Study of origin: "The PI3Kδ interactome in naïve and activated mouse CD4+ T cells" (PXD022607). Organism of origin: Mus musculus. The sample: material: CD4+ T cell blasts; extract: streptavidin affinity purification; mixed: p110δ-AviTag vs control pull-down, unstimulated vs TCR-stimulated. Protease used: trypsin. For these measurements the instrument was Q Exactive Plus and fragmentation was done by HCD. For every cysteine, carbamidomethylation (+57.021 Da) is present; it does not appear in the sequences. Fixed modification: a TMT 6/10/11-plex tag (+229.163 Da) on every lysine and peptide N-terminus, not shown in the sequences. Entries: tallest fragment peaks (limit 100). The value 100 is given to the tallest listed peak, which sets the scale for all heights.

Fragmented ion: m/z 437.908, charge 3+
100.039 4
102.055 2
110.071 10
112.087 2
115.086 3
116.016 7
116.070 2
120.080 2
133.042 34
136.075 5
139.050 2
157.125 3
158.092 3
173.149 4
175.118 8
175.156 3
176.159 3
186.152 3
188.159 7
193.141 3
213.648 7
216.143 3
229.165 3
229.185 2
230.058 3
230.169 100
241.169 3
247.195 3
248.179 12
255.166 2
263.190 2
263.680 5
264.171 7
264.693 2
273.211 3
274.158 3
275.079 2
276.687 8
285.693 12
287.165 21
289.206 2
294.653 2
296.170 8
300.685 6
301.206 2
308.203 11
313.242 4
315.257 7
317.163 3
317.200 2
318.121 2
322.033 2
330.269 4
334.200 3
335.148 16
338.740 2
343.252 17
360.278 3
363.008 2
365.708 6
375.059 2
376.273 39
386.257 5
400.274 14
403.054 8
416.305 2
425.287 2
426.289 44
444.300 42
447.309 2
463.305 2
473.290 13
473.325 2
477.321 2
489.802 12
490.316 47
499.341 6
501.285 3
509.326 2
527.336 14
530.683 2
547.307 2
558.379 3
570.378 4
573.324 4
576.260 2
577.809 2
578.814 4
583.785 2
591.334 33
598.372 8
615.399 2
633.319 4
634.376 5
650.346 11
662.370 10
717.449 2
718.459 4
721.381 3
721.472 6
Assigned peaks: imm C(cam) = 133.042, intact tag = 230.169, a1 = 315.257, y3-NH3²⁺ = 317.163, b1 = 343.252, y1 = 376.273, a2 = 416.305, b2-H2O = 426.289, b2 = 444.300, y2-NH3 = 473.290, y2 = 490.316, b3-CH4SO = 527.336, b3-H2O = 573.324, b3 = 591.334, b4-CH4SO = 598.372, y3-NH3 = 633.319, a4 = 634.376, y3 = 650.346, b4 = 662.370, y4 = 721.381
Peptide: LTM[+15.9949]ACNK
Conf.: 99%
Modifications: oxidation on M3
Calculated mass: 1310.7092 Da
Share of listed intensity explained: 56%
Backbone bonds with an ion: 6 of 6
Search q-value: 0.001
From protein: Filaggrin-2 (FLG2, Q5D862)
Location: 81-87